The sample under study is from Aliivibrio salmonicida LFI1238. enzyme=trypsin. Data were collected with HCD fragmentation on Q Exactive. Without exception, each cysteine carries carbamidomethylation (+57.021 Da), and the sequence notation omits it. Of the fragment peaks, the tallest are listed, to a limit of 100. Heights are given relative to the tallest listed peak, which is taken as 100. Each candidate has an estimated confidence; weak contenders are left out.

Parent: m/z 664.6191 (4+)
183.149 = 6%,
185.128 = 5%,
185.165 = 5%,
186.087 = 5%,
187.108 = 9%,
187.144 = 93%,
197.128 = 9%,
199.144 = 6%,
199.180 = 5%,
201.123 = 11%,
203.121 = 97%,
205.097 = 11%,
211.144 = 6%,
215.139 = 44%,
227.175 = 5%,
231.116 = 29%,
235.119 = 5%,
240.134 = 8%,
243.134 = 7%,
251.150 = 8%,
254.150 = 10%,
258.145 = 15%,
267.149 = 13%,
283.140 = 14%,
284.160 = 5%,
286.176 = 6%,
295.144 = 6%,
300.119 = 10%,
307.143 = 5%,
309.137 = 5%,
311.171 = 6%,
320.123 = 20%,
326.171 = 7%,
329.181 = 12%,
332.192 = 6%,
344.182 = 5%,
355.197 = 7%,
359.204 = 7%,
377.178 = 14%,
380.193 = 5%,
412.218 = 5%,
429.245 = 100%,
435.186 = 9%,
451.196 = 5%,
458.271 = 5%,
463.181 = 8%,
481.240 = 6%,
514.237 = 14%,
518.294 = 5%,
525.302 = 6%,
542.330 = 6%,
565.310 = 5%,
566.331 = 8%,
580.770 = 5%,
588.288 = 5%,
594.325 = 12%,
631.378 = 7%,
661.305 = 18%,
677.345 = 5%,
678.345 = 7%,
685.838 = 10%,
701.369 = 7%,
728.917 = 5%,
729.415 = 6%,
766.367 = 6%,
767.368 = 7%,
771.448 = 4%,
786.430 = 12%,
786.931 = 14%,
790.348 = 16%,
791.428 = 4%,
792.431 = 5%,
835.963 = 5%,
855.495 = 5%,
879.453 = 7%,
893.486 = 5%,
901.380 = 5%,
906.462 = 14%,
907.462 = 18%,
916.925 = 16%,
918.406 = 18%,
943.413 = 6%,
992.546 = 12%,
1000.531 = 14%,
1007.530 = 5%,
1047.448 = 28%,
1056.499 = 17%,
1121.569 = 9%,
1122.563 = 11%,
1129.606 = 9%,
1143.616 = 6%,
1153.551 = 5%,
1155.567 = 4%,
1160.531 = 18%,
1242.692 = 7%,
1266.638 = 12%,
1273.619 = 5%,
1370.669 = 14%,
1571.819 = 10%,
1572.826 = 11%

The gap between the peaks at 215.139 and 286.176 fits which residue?
gap=71.037; residue=alanine (A); residue mass=71.037

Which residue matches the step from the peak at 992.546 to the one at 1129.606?
Gap of 137.060 observed, consistent with residue mass 137.059 for histidine (H).

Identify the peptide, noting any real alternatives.
TLASLGIGSANVDTIIHHEALIPGQK, confident, 99%

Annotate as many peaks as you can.
| m/z | ion |
|---|---|
| 332.19 | y3 |
| 429.25 | y4 |
| 542.33 | y5 |
| 855.50 | y8 |
| 992.55 | y9 |
| 1129.61 | y10 |
| 565.31 | y10(2+) |
| 1242.69 | y11 |
| 728.92 | y13(2+) |
| 786.43 | y14(2+) |
| 835.96 | y15(2+) |
| 1000.53 | y19(2+) |
| 215.14 | b2 |
| 286.18 | b3 |
| 258.15 | y2-NH3 |
| 412.22 | y4-NH3 |
| 197.13 | b2-H2O |
| 355.20 | b4-H2O |
| 525.30 | b6-H2O |
| 187.14 | a2 |
| 283.14 | int. PGQ |
| 329.18 | int. ASLG |
| 729.42 | y13(2+) iso1 |
| 786.93 | y14(2+) iso1 |
Probably mixed in: MVLTELHPSDYPLLEQEFHSDR, 4+, precursor 664.82. Ions: b2 231.12, y3 377.18, y4 514.24, y5 661.31, y6 790.35, y7 918.41, y8 1047.45, y9 1160.53, y10 1273.62, y11 1370.67